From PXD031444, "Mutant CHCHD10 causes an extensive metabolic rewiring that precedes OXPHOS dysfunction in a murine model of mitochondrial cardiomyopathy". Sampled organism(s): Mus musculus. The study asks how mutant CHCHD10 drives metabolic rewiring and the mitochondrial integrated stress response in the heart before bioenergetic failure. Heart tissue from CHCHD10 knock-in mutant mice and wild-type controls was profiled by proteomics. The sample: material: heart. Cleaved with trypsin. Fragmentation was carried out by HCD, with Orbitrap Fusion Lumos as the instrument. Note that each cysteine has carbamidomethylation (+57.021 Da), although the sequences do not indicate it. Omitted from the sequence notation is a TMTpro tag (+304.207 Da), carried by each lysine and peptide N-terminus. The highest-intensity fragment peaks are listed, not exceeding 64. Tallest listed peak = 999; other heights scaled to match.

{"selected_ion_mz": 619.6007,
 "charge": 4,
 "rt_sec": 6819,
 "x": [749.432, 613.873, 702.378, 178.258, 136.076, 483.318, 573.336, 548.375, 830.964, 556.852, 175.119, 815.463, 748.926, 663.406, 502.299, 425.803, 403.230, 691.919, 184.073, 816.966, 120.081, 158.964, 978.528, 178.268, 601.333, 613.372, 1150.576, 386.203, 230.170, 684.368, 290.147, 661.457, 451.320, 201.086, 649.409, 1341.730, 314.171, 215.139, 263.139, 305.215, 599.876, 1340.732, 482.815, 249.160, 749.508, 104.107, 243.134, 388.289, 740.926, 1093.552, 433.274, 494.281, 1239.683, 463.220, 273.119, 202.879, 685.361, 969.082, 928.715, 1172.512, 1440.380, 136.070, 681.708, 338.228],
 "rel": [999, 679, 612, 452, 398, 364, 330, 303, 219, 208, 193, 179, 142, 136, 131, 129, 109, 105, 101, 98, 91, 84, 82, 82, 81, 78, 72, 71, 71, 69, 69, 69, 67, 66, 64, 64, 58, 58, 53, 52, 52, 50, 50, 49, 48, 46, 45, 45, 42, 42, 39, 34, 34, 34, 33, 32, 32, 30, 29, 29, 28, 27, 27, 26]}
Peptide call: LKDFNVGDYIEAVLDR
Confidence: very strong
PTMs: only the fixed ones | Calculated mass: 2474.3666 Da | Error: +2.9 ppm | Intensity explained: 69% | Bond coverage: 14 of 15 | Source protein: Glycogen phosphorylase, brain form (Pygb, Q8CI94) | Organism: Mus musculus
Annotation: y1 at 175.12 | y2 at 290.15 | y3 at 403.23 | y4 at 502.30 | y5 at 573.34 | y6 at 702.38 | y7 at 815.46 | y8 at 978.53 | y9 at 1093.55 | y10 at 1150.58 | b2 2+ at 425.80 | b3 2+ at 483.32 | b4 2+ at 556.85 | b5 2+ at 613.87 | b6 2+ at 663.41 | b7 2+ at 691.92 | b8 2+ at 749.43 | b9 2+ at 830.96 | y2-NH3 at 273.12 | y3-NH3 at 386.20 | y6-H2O at 684.37 | b8-NH3 2+ at 740.93 | EA internal at 201.09 | IE-CO internal at 215.14 | IE internal at 243.13 | IEA internal at 314.17 | immonium F at 120.08 | immonium Y at 136.08 | cleaved tag at 305.22